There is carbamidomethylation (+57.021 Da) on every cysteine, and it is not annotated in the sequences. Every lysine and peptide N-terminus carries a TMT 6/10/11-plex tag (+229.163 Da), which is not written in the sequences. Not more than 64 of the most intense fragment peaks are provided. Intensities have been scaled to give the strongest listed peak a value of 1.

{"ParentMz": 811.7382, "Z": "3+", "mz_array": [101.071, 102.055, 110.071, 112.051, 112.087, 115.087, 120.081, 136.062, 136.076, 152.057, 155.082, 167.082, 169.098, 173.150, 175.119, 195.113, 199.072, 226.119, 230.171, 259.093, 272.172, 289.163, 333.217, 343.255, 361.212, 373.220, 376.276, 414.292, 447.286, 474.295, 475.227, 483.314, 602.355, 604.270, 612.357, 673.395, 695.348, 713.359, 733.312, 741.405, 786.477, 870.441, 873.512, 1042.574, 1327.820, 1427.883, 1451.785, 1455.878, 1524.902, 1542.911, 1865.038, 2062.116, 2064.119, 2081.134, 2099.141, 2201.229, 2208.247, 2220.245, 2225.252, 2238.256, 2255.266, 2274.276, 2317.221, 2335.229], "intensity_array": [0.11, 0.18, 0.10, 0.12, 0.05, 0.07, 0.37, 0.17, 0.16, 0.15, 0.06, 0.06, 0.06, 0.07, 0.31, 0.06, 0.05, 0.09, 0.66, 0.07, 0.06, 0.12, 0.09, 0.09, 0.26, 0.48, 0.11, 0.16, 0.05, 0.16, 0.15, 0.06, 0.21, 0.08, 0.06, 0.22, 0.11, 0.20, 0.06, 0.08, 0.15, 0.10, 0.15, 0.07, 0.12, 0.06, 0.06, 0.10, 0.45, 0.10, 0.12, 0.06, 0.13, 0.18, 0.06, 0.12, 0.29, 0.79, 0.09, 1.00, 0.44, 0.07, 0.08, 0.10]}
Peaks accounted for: 101.071 [immonium Q], 112.087 [immonium R-NH3], 175.119 [y1], 230.171 [whole tag], 333.217 [a1], 361.212 [b1], 373.220 [y3], 474.295 [b2], 602.355 [b3], 673.395 [b4], 713.359 [y7-H3PO4], 786.477 [b5], 873.512 [b6], 1327.820 [b8], 1427.883 [a9], 1455.878 [b9], 1524.902 [b10-H3PO4]
Candidate: MLQAISPKQS[+79.9663]PSSS[+79.9663]PTR
Confidence in the match: moderate, 70%
Other contenders: MLQAISPKQS[+79.9663]PS[+79.9663]SSPTR, very low, 15%; MLQAISPKQS[+79.9663]PSS[+79.9663]SPTR, very low, 10%
The doubt is over which residue is modified.
Species: Homo sapiens

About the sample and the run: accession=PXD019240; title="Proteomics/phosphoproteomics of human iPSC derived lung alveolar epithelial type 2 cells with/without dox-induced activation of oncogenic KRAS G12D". Derived from Homo sapiens. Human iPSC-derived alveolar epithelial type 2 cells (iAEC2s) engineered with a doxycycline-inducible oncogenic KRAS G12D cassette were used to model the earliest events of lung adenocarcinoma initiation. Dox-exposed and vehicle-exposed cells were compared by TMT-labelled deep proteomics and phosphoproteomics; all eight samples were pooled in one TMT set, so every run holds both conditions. Experimental condition: strain: iPSC line with NKX2-1 GFP and SFTPC tdTomato reporters; material: iPSC-derived alveolar epithelial type 2 cells; genotype: doxycycline-inducible KRAS G12D in AAVS1; extract: phosphopeptide enrichment; tmt mix: doxycycline vs vehicle. Enzyme used for proteolysis: trypsin. The instrument used was Q Exactive HF-X. Peaks come from MaxQuant's processed lists, in which most multiply charged fragments are given as 1+.